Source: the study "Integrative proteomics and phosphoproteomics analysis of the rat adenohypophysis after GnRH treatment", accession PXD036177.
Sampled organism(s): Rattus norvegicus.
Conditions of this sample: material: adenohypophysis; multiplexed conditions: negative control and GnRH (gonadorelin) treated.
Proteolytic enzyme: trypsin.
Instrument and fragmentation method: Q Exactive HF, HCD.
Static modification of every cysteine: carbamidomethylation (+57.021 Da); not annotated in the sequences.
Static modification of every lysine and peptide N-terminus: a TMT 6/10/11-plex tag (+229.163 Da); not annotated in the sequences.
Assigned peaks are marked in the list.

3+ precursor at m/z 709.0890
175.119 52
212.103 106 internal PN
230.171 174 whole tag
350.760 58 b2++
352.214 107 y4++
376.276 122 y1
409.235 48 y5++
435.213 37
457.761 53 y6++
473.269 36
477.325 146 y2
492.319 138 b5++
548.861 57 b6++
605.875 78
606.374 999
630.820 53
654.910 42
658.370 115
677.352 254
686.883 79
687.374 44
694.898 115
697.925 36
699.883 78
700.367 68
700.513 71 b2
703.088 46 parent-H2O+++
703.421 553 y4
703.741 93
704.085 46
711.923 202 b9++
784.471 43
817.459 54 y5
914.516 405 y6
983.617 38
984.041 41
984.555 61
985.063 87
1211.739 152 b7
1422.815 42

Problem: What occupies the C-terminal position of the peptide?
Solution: Lysine (K)

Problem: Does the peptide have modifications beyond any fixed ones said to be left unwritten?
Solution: No, none to report.

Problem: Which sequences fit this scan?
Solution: LKPGEIDPNPETK 99%

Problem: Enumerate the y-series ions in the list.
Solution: y1, y2, y4, y5 and y6.

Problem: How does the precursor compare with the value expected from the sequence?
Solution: m/z (calc) = 709.0872; error = +2.5 ppm.

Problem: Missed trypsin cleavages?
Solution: The peptide contains none.